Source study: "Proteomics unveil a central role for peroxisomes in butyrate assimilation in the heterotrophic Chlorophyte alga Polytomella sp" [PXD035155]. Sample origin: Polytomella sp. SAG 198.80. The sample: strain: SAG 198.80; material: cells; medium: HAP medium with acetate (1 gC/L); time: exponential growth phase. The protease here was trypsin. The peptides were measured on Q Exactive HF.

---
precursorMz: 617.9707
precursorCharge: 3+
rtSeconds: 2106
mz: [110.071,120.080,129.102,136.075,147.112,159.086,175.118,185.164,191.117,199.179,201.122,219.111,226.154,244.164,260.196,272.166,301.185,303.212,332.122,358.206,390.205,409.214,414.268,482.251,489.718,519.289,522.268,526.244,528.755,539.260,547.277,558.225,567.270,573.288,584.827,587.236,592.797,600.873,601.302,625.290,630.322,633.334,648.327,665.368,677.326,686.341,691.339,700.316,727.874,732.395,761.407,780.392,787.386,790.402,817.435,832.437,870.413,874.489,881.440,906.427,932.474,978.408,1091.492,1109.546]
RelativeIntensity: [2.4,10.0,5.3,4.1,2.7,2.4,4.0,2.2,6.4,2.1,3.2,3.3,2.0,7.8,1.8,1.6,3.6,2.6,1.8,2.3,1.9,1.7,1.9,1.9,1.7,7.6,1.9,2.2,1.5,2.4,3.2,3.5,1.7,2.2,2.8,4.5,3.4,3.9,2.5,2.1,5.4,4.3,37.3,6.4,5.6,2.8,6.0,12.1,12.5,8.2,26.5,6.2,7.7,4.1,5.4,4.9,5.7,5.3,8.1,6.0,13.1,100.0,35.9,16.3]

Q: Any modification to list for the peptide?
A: No modifications to list.

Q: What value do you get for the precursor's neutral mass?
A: A neutral mass of 1850.890 Da follows from (m/z − 1.00728) × 3.

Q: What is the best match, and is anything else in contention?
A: DADREIYDLIESEKR, 0.99

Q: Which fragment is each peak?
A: {"immonium Y": 136.075, "y1": 175.118, "y2": 303.212, "y4": 519.289, "b5": 587.236, "y5-H2O": 630.322, "y10 2+": 633.334, "y5": 648.327, "b6": 700.316, "y6": 761.407, "y7": 874.489, "b8": 978.408, "b9": 1091.492}